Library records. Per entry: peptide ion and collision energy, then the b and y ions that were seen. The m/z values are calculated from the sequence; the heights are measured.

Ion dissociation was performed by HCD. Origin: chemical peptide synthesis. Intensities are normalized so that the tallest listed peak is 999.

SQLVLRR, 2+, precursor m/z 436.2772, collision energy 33
175.119: 979 = y1;
216.098: 999 = b2;
272.190: 50 = y4^2;
328.732: 130 = y5^2;
329.182: 320 = b3;
331.220: 40 = y2;
392.761: 130 = y6^2;
428.250: 80 = b4;
444.304: 130 = y3;
543.373: 210 = y4;
656.457: 240 = y5;
697.436: 150 = b6

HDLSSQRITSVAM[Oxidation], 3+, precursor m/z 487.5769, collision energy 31
166.053: 999 = y1;
237.090: 460 = y2;
253.093: 340 = b2;
366.177: 70 = b3;
412.704: 90 = b7^2;
453.209: 20 = b4;
461.245: 10 = y8^2;
519.770: 170 = b9^2;
563.286: 779 = b10^2;
604.819: 60 = y11^2;
612.820: 480 = b11^2;
648.339: 400 = b12^2;
662.332: 20 = y12^2;
1125.565: 30 = b10;
1224.633: 20 = b11

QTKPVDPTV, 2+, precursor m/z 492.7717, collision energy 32
118.086: 808 = y1;
219.134: 617 = y2;
230.114: 213 = b2;
316.187: 999 = y3;
335.182: 106 = b6^2;
358.208: 85 = b3;
383.708: 191 = b7^2;
431.214: 191 = y4;
434.232: 106 = b8^2;
554.330: 149 = b5;
627.335: 191 = y6;
669.357: 829 = b6;
755.430: 255 = y7;
856.477: 64 = y8;
867.457: 149 = b8

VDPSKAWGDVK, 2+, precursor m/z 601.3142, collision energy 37
147.113: 549 = y1;
215.103: 200 = b2;
246.181: 999 = y2;
361.208: 100 = y3;
402.224: 70 = y7^2;
418.230: 200 = y4;
445.740: 100 = y8^2;
494.267: 649 = y9^2;
527.282: 10 = b5;
551.780: 80 = y10^2;
598.320: 50 = b6;
604.309: 390 = y5;
675.346: 589 = y6;
784.399: 10 = b7;
803.441: 280 = y7;
841.420: 160 = b8;
890.473: 410 = y8;
956.447: 40 = b9;
987.526: 300 = y9;
1102.553: 30 = y10

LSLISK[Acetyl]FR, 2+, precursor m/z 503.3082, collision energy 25
175.119: 20 = y1;
201.123: 240 = b2;
314.207: 200 = b3;
322.187: 50 = y2;
346.708: 40 = y5^2;
403.250: 190 = y6^2;
427.292: 70 = b4;
446.766: 30 = y7^2;
492.293: 120 = y3;
514.324: 10 = b5;
579.325: 999 = y4;
692.409: 609 = y5;
805.493: 360 = y6;
892.525: 250 = y7

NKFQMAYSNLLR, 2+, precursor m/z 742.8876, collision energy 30
175.119: 180 = y1;
243.145: 420 = b2;
288.203: 60 = y2;
390.214: 360 = b3;
401.287: 30 = y3;
515.330: 30 = y4;
518.272: 90 = b4;
602.362: 200 = y5;
649.313: 40 = b5;
685.866: 190 = y11^2;
720.350: 40 = b6;
765.425: 270 = y6;
836.462: 470 = y7;
967.503: 559 = y8;
1095.562: 789 = y9;
1242.630: 999 = y10

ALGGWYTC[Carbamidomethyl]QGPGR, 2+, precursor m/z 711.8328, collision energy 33
175.119: 110 = y1;
185.128: 170 = b2;
232.140: 10 = y2;
242.150: 50 = b3;
299.171: 70 = b4;
329.193: 130 = y3;
386.215: 340 = y4;
469.711: 10 = y8^2;
485.251: 50 = b5;
514.273: 120 = y5;
648.314: 20 = b6;
674.304: 330 = y6;
775.352: 799 = y7;
938.415: 999 = y8;
1124.494: 160 = y9;
1181.516: 140 = y10;
1238.537: 509 = y11;
1248.547: 40 = b12

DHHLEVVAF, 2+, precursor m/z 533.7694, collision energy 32
166.086: 909 = y1;
237.123: 480 = y2;
253.093: 60 = b2;
316.643: 160 = b5^2;
336.192: 30 = y3;
366.177: 240 = b6^2;
390.152: 290 = b3;
415.711: 110 = b7^2;
451.230: 30 = b8^2;
503.236: 210 = b4;
632.279: 679 = b5;
731.347: 999 = b6;
830.416: 340 = b7;
901.453: 90 = b8

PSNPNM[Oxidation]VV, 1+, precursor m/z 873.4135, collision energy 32
299.135: 350 = b3;
364.190: 180 = y3;
396.188: 110 = b4;
478.233: 60 = y4;
510.231: 230 = b5;
575.286: 999 = y5;
657.266: 410 = b6;
689.329: 150 = y6;
756.334: 370 = b7

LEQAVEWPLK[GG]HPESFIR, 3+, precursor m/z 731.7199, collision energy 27
175.119: 100 = y1;
243.134: 280 = b2;
371.193: 240 = b3;
442.230: 220 = b4;
443.233: 70 = y7^2;
522.303: 30 = y4;
541.298: 110 = b5;
564.301: 80 = y8^2;
651.346: 100 = y5;
669.370: 999 = y10^2;
723.380: 120 = b11^2;
748.399: 400 = y6;
762.410: 679 = y11^2;
826.931: 529 = y12^2;
856.420: 50 = b7;
876.465: 500 = y13^2;
885.458: 480 = y7;
911.984: 370 = y14^2;
976.013: 230 = y15^2;
1337.732: 120 = y10

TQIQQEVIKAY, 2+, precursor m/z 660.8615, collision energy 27
182.081: 80 = y1;
230.114: 999 = b2;
253.118: 150 = y2;
343.198: 210 = b3;
381.213: 529 = y3;
471.256: 80 = b4;
489.766: 20 = y8^2;
494.297: 180 = y4;
534.806: 40 = b9^2;
546.308: 40 = y9^2;
570.325: 210 = b10^2;
593.366: 90 = y5;
599.315: 60 = b5;
722.408: 110 = y6;
728.357: 90 = b6;
827.426: 180 = b7;
850.467: 180 = y7;
940.510: 200 = b8;
978.525: 300 = y8;
1068.605: 10 = b9;
1091.609: 490 = y9;
1139.642: 30 = b10

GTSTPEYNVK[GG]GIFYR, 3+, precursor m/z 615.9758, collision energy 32
159.076: 220 = b2;
175.119: 100 = y1;
338.182: 100 = y2;
347.156: 20 = b4;
449.251: 120 = y6^2;
485.251: 310 = y3;
498.785: 70 = y7^2;
555.806: 20 = y8^2;
598.335: 120 = y4;
637.338: 70 = y9^2;
655.356: 999 = y5;
701.859: 20 = y10^2;
750.386: 579 = y11^2;
800.910: 60 = y12^2;
897.494: 450 = y6;
996.562: 160 = y7;
1110.605: 200 = y8;
1273.669: 210 = y9;
1402.711: 70 = y10;
1499.764: 40 = y11

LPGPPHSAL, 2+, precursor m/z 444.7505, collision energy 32
132.102: 90 = y1;
203.139: 60 = y2;
211.144: 80 = b2;
268.166: 20 = b3;
290.171: 30 = y3;
300.169: 50 = b6^2;
311.171: 90 = y6^2;
339.682: 10 = y7^2;
343.685: 50 = b7^2;
379.203: 160 = b8^2;
388.208: 999 = y8^2;
427.230: 80 = y4;
524.283: 160 = y5;
599.330: 30 = b6;
621.336: 440 = y6;
678.357: 450 = y7;
757.399: 40 = b8;
775.410: 220 = y8